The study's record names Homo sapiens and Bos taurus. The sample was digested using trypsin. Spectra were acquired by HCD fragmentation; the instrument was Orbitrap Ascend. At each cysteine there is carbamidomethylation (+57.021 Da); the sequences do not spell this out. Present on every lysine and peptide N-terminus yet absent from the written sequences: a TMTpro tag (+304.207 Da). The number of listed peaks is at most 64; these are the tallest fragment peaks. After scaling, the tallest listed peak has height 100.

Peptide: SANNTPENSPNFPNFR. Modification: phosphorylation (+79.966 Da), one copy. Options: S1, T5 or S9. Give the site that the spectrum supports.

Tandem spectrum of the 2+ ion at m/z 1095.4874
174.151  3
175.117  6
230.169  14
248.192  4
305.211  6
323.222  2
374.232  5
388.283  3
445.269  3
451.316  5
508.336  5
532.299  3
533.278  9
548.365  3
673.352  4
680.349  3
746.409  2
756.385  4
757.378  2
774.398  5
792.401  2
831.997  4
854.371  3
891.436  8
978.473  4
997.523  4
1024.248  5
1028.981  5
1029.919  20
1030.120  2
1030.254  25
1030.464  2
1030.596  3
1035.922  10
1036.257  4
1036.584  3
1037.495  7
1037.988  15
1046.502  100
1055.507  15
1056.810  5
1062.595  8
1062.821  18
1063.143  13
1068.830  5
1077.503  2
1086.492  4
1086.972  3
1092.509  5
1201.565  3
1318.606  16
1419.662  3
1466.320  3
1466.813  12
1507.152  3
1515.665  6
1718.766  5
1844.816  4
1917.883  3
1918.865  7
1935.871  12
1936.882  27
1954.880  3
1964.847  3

With the modification on S1 there is a fit to y12 at 1419.662 and y15 at 1718.766; with it on T5 there is not. On the basis of y9 at 1092.509, y11 at 1318.606 and y15 at 1718.766, the site that fits is S1, not S9. Result: site S1, S(ph)ANNTPENSPNFPNFR.

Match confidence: 0.99
Assignments: y1 at 175.12, tag ion at 305.21, b2-H3PO4 at 445.27, y4 at 533.28, b4-H3PO4 at 673.35, y5 at 680.35, b5-H3PO4 at 774.40, b5-H2O at 854.37, y7 at 891.44, y8 at 978.47, parent-H3PO4^2 at 1046.50, parent-H2O^2 at 1086.49, parent-NH3^2 at 1086.97, y9 at 1092.51, b9-H3PO4 at 1201.57, y11 at 1318.61, y12 at 1419.66, y13-H2O at 1515.67, y15 at 1718.77, b15-H3PO4 at 1917.88